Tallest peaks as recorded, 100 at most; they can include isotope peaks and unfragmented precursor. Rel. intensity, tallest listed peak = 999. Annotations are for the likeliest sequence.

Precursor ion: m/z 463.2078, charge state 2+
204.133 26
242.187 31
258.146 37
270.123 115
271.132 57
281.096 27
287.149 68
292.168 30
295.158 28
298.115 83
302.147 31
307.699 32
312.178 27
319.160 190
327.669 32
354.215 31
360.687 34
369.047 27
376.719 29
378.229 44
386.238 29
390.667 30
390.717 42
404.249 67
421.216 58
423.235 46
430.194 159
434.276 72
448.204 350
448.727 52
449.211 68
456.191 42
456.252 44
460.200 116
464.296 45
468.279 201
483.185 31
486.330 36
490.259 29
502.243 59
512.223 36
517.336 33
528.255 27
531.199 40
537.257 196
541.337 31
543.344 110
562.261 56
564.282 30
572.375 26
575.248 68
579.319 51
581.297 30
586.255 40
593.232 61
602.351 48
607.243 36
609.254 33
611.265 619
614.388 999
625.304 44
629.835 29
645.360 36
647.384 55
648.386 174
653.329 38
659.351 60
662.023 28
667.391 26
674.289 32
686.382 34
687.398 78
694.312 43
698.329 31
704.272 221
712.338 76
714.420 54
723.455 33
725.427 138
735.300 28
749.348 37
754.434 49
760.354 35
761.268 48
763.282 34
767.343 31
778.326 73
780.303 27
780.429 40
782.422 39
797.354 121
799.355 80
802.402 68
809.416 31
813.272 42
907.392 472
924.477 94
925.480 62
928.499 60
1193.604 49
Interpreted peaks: 204.133 [y2 +GK] | 319.160 [y3 +D] | 448.204 [y4 +E] | 611.265 [y5 +Y] | 797.354 [y6 +W] | 607.243 [b4] | 430.194 [y4-H2O] | 780.303 [y6-NH3] | 390.667 [y6-NH3++] | 298.115 [b2-NH3] | 460.200 [b3-H2O] | 704.272 [b5-H2O] | 287.149 [a2] | 449.211 [y4 13C]
Interpretation: QWYEDGK, probability 99%
Mods: none; Matched intensity: 27%; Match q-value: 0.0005; Observed mass: 924.401 Da; Order not fixed by the main ion series: G6-K7

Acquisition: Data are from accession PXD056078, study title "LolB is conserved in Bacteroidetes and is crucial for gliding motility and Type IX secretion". The sample was prepared from Flavobacterium johnsoniae. Digestion enzyme: trypsin. These spectra were measured on timsTOF Pro.